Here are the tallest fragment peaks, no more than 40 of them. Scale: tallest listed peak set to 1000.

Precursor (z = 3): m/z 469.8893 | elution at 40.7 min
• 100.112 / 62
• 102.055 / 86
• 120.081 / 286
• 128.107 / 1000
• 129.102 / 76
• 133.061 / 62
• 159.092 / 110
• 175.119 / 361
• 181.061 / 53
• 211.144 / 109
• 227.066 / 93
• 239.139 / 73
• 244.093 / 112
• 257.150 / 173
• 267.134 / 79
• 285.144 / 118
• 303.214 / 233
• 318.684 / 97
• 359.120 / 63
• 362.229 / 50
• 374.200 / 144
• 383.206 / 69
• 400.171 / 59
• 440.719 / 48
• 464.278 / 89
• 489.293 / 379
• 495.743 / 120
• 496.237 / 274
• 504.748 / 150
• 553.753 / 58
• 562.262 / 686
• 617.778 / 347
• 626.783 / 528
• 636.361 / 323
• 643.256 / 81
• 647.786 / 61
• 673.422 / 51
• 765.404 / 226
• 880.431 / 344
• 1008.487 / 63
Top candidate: (ac)-IEDQDEFWKR (confidence 0.85); alternatively none of these (confidence 0.15)
PTMs: acetylation on the N-terminus; Molecular formula: C63H90N16O21; Calculated mass: 1406.6466 Da; Error: -0.4 ppm; Intensity explained: 89%; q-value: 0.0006; Organism: Caenorhabditis elegans; Neutral mass: 1406.646 Da
Marked peaks:
Imm-E: 102.055
Imm-F: 120.081
a1: 128.107
Imm-W: 159.092
y1: 175.119
DQ internal: 244.093
a2: 257.150
b2-H2O: 267.134
b2: 285.144
y2: 303.214
y4^2+: 318.684
DQD internal: 359.120
y5-H2O^2+: 374.200
y5^2+: 383.206
b3: 400.171
y6^2+: 440.719
y3: 489.293
y7-H2O^2+: 495.743
y7-NH3^2+: 496.237
y7^2+: 504.748
y8-NH3^2+: 553.753
y8^2+: 562.262
y9-H2O^2+: 617.778
y9^2+: 626.783
y4: 636.361
b5: 643.256
y5: 765.404
y6: 880.431
y7: 1008.487

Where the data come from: Species sampled: Caenorhabditis elegans. Recorded for this sample: treatment: BS3 cross-linking; dose: 0.5 mM BS3; extract: in-gel trypsin digest of cross-linked bands. Protein digestion was performed with trypsin. Acquisition instrument: Orbitrap Ascend.